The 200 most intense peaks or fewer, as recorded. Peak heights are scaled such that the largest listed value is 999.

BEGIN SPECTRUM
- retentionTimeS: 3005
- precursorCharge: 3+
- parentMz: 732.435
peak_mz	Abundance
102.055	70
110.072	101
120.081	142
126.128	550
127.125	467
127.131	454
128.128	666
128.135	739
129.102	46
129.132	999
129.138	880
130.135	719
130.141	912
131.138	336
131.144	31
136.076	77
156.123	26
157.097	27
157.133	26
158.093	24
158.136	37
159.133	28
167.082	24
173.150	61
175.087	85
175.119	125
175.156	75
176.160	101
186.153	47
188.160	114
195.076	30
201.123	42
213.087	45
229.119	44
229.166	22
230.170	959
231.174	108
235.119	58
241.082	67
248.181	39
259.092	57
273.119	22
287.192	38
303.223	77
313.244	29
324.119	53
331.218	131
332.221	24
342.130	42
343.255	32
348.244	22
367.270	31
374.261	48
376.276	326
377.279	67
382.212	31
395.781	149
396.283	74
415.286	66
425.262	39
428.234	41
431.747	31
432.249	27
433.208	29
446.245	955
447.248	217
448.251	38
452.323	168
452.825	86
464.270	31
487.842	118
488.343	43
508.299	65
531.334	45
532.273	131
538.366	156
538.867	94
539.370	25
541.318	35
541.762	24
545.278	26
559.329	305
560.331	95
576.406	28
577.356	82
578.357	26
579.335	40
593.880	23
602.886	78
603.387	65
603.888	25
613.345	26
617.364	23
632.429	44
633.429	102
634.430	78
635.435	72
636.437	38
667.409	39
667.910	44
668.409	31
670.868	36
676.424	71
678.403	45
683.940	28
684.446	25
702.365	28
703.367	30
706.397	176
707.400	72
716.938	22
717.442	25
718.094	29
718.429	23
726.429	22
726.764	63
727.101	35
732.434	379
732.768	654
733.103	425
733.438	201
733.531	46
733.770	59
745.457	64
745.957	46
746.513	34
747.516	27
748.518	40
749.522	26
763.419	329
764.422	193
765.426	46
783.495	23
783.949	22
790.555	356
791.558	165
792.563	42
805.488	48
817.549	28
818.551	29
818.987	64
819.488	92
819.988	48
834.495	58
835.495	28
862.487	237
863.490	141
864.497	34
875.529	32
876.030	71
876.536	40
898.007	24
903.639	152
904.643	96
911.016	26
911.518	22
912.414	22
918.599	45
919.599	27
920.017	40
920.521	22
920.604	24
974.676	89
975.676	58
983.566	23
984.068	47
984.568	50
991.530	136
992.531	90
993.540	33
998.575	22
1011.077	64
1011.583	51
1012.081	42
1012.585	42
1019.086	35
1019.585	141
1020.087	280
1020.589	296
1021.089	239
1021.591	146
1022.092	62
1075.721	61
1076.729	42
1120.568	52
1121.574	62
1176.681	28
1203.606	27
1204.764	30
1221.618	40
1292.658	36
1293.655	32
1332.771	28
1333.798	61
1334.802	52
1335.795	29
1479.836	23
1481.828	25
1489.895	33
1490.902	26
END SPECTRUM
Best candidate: (tmt)-TDIFGVEETAIGK(tmt)K(tmt), confident
Chemical formula: C91[13C]12H170N19[15N]3O29
Monoisotopic mass: 2194.2818 Da
Cleavages seen: 13 of 13
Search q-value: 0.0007
Source protein: Splicing factor 3A subunit 1 (Sf3a1, Q8K4Z5)
Protein's organism: Mus musculus
Peaks accounted for:
129.132: reporter ion
230.170: intact tag
446.245: b(2)
130.141: reporter ion
129.138: reporter ion
128.135: reporter ion
130.135: reporter ion
128.128: reporter ion
732.768: precursor^3+ isotope
126.128: reporter ion
127.125: reporter ion
127.131: reporter ion
733.103: precursor^3+ 2nd isotope
732.434: precursor^3+
790.555: y(3)
131.138: reporter ion
763.419: b(5)
376.276: y(1)
559.329: b(3)
862.487: b(6)
447.248: b(2) isotope
733.438: precursor^3+ 3rd isotope
764.422: b(5) isotope
706.397: b(4)
452.323: y(4)^2+
791.558: y(3) isotope
538.366: y(6)^2+
903.639: y(4)
395.781: y(3)^2+
120.081: imm(F)
863.490: b(6) isotope
991.530: b(7)
331.218: b(1)
487.842: y(5)^2+
231.174: intact tag isotope
904.643: y(4) isotope
560.331: b(3) isotope
538.867: y(6)^2+ isotope
819.488: y(11)^2+ isotope
992.531: b(7) isotope
974.676: y(5)
452.825: y(4)^2+ isotope
602.886: y(7)^2+
303.223: a(1)
396.283: y(3)^2+ isotope
707.400: b(4) isotope
102.055: imm(E)
377.279: y(1) isotope
241.082: int(EE-H2O)
415.286: int(GK(tmt))
603.387: y(7)^2+ isotope
818.987: y(11)^2+
745.457: y(10)^2+
726.764: precursor-NH3^3+
1121.574: b(8) isotope
1333.798: y(8)
1075.721: y(6)
975.676: y(5) isotope
834.495: a(6)
259.092: int(EE)
1334.802: y(8) isotope
1120.568: b(8)
819.988: y(11)^2+ 2nd isotope
745.957: y(10)^2+ isotope
765.426: b(5) 2nd isotope
129.102: int(GV-CO)
531.334: a(3)
678.403: a(4)
229.119: int(DI)
667.910: y(8)^2+ isotope
488.343: y(5)^2+ isotope
792.563: y(3) 2nd isotope
1076.729: y(6) isotope
201.123: int(DI-CO)
428.234: b(2)-H2O
1221.618: b(9)
667.409: y(8)^2+
448.251: b(2) 2nd isotope
1292.658: b(10)
727.101: precursor-NH3^3+ isotope
541.318: b(3)-H2O
864.497: b(6) 2nd isotope
993.540: b(7) 2nd isotope
1489.895: y(10)
875.529: y(12)^2+
1293.655: b(10) isotope
668.409: y(8)^2+ 2nd isotope
131.144: reporter ion
367.270: y(2)^2+
1204.764: y(7)
433.208: int(DIFG)
1335.795: y(8) 2nd isotope
835.495: a(6) isotope
1203.606: b(9)-H2O
157.097: int(GV)
1490.902: y(10) isotope
603.888: y(7)^2+ 2nd isotope
717.442: y(9)^2+ isotope
539.370: y(6)^2+ 2nd isotope
332.221: b(1) isotope
593.880: y(7)-H2O^2+
716.938: y(9)^2+
726.429: precursor-H2O^3+

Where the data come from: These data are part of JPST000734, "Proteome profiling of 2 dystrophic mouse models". Taxon: Mus musculus. Experimental condition: strain: C57BL/6 background; material: tibialis anterior muscle; health: mixed: healthy and Duchenne muscular dystrophy models; multiplexed genotypes: wild type, mdx, mdx52 (3 mice each); fraction: IEF fraction 63. The sample was digested using trypsin. MS2 spectra: HCD, acquired on Q Exactive.